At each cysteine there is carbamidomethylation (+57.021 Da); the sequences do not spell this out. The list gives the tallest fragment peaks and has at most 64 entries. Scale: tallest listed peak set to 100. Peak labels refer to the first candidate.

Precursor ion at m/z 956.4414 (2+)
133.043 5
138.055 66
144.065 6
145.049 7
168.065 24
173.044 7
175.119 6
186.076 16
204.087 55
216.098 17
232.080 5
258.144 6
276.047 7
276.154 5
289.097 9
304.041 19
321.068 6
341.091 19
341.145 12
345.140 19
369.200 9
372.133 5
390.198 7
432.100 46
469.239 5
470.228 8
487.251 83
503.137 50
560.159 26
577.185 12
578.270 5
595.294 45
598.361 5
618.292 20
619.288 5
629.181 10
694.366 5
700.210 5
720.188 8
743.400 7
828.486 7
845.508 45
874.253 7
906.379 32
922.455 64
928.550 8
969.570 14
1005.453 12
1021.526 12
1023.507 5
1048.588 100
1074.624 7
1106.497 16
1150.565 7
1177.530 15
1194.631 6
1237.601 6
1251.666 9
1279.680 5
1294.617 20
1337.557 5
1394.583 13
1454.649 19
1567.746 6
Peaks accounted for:
175.12 → y1
369.20 → y3
595.29 → y5
694.37 → y6
922.46 → y8
1021.53 → y9
1150.57 → y10
1237.60 → y11
1294.62 → y12
1454.65 → y13
1567.75 → y14
216.10 → b2
345.14 → b3
578.27 → y5-NH3
133.04 → imm. C(cam)
Matches: {"SQELCGSEVPMVPEHGR": "99%"}
Modified residues: only the fixed ones; Precursor error: +3.5 ppm; Bonds covered: 12 of 16; Neutral mass: 1910.868 Da; Order not fixed by the main ion series: S1-Q2, P10-M11, P13-E14, H15-G16

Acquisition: Source species: Ovis aries. Experimental condition: strain: hair sheep. The proteins underwent trypsin digestion. Run on Q Exactive Plus.